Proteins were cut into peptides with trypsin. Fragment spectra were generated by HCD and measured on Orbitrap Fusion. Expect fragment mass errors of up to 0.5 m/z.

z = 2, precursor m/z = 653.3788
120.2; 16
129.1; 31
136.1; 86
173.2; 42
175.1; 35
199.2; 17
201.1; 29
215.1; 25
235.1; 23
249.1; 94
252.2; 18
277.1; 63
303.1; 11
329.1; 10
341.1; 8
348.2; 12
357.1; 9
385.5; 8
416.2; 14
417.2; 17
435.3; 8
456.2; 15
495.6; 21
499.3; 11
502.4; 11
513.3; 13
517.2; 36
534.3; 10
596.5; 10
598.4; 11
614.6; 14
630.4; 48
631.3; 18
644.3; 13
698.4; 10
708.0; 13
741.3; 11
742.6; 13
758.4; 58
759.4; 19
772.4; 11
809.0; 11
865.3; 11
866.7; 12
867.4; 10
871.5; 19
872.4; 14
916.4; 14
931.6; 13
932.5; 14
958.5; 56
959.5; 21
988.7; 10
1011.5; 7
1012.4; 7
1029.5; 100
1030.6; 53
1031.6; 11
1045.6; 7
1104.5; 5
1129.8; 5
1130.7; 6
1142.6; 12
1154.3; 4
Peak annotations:
ion	m/z
y1+	175.1
y2+	303.1
y3+	416.2
y4+	517.2
y5+	630.4
y6+	758.4
y7+	871.5
y8+	958.5
y9+	1029.5
y10+	1142.6
b2+	277.1
b3+	348.2
y4-H2O+	499.3
y9-H2O+	1011.5
b4-H2O+	417.2
b7-NH3+	772.4
a2+	249.1
p-H2O++	644.3
y5+ isotope	631.3
y6+ isotope	759.4
y8+ isotope	959.5
y9+ isotope	1030.6
Match: YLASLQITLQR - 0.99
Chemical formula: C59H100N16O17 | Share of listed intensity explained: 53% | Cleavages seen: 10 of 10 | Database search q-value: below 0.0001 | Neutral mass: 1304.743 Da | Residues the ladder does not order: none